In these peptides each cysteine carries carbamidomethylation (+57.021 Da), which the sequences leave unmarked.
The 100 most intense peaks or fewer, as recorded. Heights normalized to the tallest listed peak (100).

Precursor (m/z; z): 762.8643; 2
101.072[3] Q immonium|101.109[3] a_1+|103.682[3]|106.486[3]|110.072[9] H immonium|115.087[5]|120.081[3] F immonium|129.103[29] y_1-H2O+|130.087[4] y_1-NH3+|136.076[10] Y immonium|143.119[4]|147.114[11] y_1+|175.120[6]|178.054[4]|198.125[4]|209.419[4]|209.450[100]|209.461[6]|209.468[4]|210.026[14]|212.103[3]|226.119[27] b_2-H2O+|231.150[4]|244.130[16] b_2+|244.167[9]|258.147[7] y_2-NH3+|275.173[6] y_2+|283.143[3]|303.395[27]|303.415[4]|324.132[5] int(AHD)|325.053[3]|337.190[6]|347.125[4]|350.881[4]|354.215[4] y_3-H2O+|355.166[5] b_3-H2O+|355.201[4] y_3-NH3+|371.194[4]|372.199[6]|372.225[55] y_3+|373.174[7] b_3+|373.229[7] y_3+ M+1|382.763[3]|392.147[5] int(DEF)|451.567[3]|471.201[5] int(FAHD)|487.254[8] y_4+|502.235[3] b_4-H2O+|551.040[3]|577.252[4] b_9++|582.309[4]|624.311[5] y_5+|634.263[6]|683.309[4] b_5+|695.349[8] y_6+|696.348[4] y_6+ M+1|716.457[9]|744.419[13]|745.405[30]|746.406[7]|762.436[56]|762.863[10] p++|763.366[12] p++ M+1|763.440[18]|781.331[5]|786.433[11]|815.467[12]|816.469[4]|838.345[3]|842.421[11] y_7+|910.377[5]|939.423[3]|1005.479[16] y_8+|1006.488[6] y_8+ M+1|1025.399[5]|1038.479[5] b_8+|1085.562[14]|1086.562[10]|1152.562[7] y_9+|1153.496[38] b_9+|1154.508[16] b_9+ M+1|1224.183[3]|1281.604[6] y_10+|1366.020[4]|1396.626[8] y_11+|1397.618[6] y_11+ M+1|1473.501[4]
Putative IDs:
* KDEFYFAHDPQK [99%]
Elemental formula: C71H97N17O21 | Precursor mass error: +6.3 ppm | Intensity explained: 46% | Backbone bonds with an ion: 11 of 11 | Protein match: GEO07594p1 (mRpS17, Q9W199) | Position in protein: 40-51 | Observed mass: 1523.714 Da | Order taken from the database: none

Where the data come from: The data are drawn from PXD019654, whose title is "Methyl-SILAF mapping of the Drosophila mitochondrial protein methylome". The origin of the sample is Drosophila melanogaster. Digestion enzyme: trypsin. Fragmentation by HCD.